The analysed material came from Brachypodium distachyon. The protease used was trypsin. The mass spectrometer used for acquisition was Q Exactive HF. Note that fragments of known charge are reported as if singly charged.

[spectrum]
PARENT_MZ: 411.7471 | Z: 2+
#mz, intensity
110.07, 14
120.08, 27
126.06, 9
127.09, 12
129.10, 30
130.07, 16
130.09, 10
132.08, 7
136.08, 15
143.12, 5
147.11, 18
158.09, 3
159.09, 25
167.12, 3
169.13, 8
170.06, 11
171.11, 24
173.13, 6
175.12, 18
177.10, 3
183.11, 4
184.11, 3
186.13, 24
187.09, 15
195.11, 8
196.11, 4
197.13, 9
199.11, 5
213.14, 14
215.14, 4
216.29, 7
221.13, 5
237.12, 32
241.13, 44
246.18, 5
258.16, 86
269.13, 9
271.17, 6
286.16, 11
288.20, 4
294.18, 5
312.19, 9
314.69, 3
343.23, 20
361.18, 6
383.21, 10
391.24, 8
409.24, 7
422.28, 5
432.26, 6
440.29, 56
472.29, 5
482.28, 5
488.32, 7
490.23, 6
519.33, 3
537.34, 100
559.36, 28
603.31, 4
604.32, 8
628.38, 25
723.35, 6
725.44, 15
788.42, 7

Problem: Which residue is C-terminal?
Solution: It is lysine (K).

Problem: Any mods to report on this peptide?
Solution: No modification to report.

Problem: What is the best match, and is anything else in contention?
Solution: WVPPPVK, probability 95%

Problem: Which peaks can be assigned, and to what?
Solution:
* 147.11 = y(1)
* 246.18 = y(2)
* 343.23 = y(3)
* 440.29 = y(4)
* 537.34 = y(5)
* 286.16 = b(2)
* 383.21 = b(3)
* 129.10 = y(1)-H2O
* 130.09 = y(1)-NH3
* 422.28 = y(4)-H2O
* 258.16 = a(2)
* 294.18 = internal VPP
* 391.24 = internal VPPP
* 159.09 = imm. W

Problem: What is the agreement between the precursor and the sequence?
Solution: The m/z calculates to 411.7473, so the error is -0.4 ppm.

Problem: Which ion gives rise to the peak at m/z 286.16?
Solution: m/z 286.16 is labelled b(2), which refers to the first 2 residues (WV), charge 1+.

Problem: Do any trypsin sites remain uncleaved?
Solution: No, none.

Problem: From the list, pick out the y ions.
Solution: y1, y2, y3, y4 and y5.